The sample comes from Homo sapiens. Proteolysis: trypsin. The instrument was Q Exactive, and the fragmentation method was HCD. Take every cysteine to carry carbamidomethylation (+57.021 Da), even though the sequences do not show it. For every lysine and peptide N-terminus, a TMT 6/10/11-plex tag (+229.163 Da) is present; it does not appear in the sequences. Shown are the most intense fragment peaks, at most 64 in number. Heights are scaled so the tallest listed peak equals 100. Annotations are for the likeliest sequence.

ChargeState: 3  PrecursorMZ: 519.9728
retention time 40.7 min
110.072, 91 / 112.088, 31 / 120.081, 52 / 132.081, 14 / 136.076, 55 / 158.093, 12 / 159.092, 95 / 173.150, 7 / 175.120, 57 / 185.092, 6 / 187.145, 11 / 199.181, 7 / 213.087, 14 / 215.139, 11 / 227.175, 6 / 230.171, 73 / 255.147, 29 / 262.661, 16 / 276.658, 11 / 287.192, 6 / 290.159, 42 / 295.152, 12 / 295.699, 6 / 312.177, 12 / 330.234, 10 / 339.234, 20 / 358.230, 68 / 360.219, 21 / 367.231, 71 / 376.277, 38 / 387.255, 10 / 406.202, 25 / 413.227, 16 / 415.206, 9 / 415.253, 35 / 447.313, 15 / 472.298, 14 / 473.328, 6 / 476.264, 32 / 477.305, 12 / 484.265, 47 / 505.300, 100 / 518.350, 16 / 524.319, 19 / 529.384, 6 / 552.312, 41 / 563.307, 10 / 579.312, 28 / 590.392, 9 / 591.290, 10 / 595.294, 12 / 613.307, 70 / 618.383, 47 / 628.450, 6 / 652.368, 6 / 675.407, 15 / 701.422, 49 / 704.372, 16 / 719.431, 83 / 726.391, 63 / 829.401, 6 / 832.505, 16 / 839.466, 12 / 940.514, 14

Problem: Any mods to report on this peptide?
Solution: Modifications to report: none.

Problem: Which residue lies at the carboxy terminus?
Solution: R (arginine).

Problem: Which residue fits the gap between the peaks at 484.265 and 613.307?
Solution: For a gap of 129.042, the match is glutamate (E), with residue mass 129.043.

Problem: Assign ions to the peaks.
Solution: 175.120 [y(1) +R], 312.177 [y(2) +H], 413.227 [y(3) +T], 484.265 [y(4) +A], 613.307 [y(5) +E], 726.391 [y(6) +L], 839.466 [y(7) +I], 940.514 [y(8) +T], 358.230 [b(1) +Q], 505.300 [b(2) +F], 618.383 [b(3) +I], 719.431 [b(4) +T], 158.093 [y(1)-NH3], 295.152 [y(2)-NH3], 595.294 [y(5)-H2O], 701.422 [b(4)-H2O], 330.234 [a(1)], 477.305 [a(2)], 590.392 [a(3)], 187.145 [internal IT-CO], 199.181 [internal IL-CO], 215.139 [internal IT], 227.175 [internal IL], 110.072 [imm(H)], 112.088 [imm(R-NH3)], 120.081 [imm(F)], 230.171 [tag ion]

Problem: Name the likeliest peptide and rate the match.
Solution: QFITILEATHR
Confidence: 0.99

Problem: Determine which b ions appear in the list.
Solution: b1, b2, b3 and b4.